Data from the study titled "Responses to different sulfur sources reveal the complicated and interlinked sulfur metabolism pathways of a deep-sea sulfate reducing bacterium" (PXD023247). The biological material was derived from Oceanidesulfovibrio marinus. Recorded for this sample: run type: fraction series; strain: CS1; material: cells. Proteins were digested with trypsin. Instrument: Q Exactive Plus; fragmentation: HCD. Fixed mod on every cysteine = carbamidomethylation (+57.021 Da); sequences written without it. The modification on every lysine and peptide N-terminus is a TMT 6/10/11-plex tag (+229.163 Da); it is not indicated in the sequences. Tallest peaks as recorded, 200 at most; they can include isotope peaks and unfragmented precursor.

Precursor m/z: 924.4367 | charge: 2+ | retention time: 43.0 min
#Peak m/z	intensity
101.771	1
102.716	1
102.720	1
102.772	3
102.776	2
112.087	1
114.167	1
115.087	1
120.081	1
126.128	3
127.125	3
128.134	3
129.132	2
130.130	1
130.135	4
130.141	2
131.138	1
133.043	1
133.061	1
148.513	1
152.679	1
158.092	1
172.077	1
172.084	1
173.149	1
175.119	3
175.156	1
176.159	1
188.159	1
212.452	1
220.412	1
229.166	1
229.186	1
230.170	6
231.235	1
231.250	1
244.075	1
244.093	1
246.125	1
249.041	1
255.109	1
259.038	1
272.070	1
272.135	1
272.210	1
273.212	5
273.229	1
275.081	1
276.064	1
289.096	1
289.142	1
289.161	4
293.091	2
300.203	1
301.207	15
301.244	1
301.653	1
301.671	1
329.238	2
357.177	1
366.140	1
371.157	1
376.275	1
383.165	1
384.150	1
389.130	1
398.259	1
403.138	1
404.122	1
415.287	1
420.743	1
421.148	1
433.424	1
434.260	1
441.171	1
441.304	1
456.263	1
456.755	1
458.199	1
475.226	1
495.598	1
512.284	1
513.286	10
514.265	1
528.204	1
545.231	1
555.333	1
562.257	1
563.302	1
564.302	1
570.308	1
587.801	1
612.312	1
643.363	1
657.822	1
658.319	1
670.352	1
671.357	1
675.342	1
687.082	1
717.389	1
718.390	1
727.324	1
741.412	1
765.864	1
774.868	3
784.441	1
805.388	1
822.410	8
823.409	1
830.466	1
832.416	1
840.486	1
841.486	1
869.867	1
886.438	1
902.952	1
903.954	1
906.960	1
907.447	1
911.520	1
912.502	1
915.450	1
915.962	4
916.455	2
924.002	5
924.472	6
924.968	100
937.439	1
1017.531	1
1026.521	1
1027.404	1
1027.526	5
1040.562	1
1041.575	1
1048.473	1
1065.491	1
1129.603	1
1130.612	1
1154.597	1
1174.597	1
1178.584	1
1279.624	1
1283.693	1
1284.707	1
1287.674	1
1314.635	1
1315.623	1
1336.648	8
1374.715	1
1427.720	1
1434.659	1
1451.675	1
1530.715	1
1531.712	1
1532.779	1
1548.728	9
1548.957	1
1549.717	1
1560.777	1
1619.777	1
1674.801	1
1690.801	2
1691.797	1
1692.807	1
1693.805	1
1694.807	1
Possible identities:
1. VPEWVAENCIQCN, probability 90%
PTMs: only the fixed ones
Calculated mass: 1846.8545 Da
Precursor error: +2.4 ppm
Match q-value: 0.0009
Observed mass: 1846.859 Da
Order taken from the database: P2-E3
Ion assignments:
  230.170 cleaved tag
  130.135 tag reporter
  128.134 tag reporter
  126.128 tag reporter
  127.125 tag reporter
  129.132 tag reporter
  130.141 tag reporter
  329.238 b1
  293.091 y2
  131.138 tag reporter
  840.486 b5
  403.138 y3-H2O
  133.061 y1
  275.081 y2-H2O
  911.520 b6
  741.412 b4
  1040.562 b7
  301.244 a1
  421.148 y3
  1314.635 b9
  276.064 y2-NH3
  555.333 b3
  133.043 imm C(cam)
  1154.597 b8
  404.122 y3-NH3
  1427.720 b10
  1041.575 b7 M+1
  841.486 b5 M+1
  130.130 tag reporter